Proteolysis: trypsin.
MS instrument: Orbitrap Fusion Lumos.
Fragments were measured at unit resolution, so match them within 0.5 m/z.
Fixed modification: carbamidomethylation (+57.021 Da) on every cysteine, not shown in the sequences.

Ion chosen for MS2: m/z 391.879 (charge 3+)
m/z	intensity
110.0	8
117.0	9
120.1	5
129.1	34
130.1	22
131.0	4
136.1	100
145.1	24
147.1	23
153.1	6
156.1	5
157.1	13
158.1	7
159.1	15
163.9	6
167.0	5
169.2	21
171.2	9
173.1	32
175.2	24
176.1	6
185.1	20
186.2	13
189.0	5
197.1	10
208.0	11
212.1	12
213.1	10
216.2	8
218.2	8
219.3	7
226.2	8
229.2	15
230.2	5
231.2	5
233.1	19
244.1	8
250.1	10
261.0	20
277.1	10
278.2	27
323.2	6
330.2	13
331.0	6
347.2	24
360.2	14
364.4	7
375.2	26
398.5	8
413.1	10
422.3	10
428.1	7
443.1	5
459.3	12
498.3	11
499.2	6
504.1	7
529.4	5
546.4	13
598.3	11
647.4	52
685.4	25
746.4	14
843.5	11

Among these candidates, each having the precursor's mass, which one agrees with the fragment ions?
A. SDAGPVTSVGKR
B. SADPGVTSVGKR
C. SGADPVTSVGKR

Option C, SGADPVTSVGKR.

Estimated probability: 99%
Interpreted peaks: 647.4 [y6], 175.2 [y1], 145.1 [b2], 360.2 [y3], 746.4 [y7], 157.1 [y1-H2O], 546.4 [y5], 459.3 [y4], 843.5 [y8], 422.3 [y8^2], 117.0 [a2], 216.2 [b3], 428.1 [b5], 529.4 [y5-NH3]